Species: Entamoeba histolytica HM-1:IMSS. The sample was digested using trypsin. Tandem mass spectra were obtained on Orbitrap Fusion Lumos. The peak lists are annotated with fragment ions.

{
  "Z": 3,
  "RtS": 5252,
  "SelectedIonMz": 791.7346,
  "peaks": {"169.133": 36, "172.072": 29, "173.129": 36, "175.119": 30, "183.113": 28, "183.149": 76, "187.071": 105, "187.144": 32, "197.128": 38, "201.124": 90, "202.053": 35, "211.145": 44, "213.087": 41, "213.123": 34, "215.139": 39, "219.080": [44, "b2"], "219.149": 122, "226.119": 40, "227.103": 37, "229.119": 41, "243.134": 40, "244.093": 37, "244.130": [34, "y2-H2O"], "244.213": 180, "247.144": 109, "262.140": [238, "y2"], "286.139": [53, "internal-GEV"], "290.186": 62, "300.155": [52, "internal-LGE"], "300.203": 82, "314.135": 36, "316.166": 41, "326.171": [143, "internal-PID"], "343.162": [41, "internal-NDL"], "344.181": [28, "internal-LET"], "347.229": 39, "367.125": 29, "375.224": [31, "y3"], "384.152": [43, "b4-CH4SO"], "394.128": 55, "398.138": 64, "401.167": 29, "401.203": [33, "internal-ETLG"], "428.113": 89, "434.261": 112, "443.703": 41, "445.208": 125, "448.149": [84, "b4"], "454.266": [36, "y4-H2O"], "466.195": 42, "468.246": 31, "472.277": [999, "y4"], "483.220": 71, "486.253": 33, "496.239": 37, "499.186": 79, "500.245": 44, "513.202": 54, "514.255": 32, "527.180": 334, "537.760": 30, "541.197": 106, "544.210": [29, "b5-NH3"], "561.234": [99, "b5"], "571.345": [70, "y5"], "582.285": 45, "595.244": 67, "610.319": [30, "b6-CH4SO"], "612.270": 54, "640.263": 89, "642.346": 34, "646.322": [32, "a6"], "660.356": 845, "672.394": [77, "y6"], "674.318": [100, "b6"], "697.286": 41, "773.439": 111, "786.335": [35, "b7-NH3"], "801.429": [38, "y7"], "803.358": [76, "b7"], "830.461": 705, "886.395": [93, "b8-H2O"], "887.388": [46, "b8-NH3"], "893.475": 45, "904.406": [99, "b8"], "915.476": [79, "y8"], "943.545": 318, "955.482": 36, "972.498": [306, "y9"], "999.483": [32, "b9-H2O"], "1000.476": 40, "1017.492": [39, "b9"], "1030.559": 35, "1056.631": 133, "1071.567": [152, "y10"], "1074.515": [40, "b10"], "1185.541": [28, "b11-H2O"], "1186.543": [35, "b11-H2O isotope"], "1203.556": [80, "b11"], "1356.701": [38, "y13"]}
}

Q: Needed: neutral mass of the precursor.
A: First m/z − 1.00728, then × 3: 2372.182 Da.

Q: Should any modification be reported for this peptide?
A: Yes, modified as follows: oxidation on M2.

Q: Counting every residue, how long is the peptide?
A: It has 22 residues.

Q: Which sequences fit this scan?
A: AM[Oxidation]NDLLETLGEVVGNETVPIDK [99%]

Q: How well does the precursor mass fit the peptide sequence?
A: Using the theoretical m/z of 791.7333, one obtains an error of +1.6 ppm.